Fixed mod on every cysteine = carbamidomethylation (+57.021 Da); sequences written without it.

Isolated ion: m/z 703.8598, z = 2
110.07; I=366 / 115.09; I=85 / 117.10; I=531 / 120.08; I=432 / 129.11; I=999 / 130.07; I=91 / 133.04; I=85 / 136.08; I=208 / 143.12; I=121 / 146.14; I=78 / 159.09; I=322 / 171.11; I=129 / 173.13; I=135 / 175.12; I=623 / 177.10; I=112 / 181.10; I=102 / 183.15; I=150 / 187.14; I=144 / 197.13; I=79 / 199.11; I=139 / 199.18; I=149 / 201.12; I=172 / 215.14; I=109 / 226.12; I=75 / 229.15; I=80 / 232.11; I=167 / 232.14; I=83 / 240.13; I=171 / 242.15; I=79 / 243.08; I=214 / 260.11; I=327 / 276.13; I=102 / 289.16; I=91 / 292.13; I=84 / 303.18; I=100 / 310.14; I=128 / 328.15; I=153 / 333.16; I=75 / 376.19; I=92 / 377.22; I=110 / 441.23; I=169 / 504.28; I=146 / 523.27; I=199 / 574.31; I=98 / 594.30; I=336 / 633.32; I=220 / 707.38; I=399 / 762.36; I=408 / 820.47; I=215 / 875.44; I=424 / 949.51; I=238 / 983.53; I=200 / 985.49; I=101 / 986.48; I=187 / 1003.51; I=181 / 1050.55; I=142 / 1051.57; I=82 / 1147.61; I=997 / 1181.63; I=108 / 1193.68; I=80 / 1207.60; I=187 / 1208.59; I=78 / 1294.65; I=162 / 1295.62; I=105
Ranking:
#1 VCPTEIIAFSNR (prob. 99%)
Modifications: only the fixed ones; Species: Homo sapiens; Termini: one end was not made by the enzyme; Stretches of unproven order: V1-C2
Peaks accounted for: y10 = 1147.61; y1 = 175.12; imm(F) = 120.08; y6 = 707.38; y5 = 594.30; b2 = 260.11; y8 = 949.51; y7 = 820.47; y4 = 523.27; int. PTEI = 441.23; a2 = 232.11; int. PTE = 328.15; y9 = 1050.55; int. PTE-H2O = 310.14; y10++ = 574.31; y3 = 376.19; y2 = 289.16; imm(C(cam)) = 133.04

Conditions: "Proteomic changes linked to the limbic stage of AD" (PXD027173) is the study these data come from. Sampled organism(s): Homo sapiens. Cryostat sections lysed in SDS/DTT, alkylated, ethanol precipitated; lysines chemically acetylated with NAS-d3 for global/acetylome, or Fe(III)-IMAC phosphopeptide enrichment; tryptic digestion; nanoLC C18 on Q Exactive HF-X, top20 or top15 DDA. Sample conditions: material: brain tissue, entorhinal cortex; clinical group: Alzheimer's disease (Braak stage III-IV); extract: NAS-d3 chemical acetylation, unenriched peptides (global proteome and acetylome). The proteins were cleaved with trypsin. Which fragmentation method? HCD.